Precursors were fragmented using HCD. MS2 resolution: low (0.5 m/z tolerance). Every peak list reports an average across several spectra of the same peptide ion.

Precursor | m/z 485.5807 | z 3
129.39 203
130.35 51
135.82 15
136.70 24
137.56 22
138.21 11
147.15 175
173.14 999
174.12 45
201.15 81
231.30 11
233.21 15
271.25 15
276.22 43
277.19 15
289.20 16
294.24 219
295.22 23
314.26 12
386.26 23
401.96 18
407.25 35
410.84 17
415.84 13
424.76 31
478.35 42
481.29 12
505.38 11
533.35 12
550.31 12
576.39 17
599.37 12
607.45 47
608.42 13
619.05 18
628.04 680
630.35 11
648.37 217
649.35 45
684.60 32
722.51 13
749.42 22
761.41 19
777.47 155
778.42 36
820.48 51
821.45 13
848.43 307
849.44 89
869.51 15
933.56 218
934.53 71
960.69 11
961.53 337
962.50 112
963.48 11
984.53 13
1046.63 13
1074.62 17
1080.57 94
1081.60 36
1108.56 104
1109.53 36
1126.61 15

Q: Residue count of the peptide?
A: 13 residues in total.

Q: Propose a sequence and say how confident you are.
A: SLGGRDFDEALFK
Match probability: 99%

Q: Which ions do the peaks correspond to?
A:
147.15 → y1+
294.24 → y2+
407.25 → y3+
478.35 → y4+
607.45 → y5+
869.51 → y7+
984.53 → y8+
628.04 → y11++
684.60 → y12++
201.15 → b2+
848.43 → b8+
424.76 → b8++
276.22 → y2-H2O+
173.14 → a2+
608.42 → y5+ M+1
849.44 → b8+ M+1

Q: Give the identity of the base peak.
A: What appears at m/z 173.14 is a2+, namely the first 2 residues (SL), charge 1+, minus CO.

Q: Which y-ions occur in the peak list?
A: y1, y2, y3, y4, y5, y7, y8, y11 and y12.

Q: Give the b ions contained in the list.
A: b2 and b8.

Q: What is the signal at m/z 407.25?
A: That's y3+ at m/z 407.25, in other words the last 3 residues (LFK), charge 1+.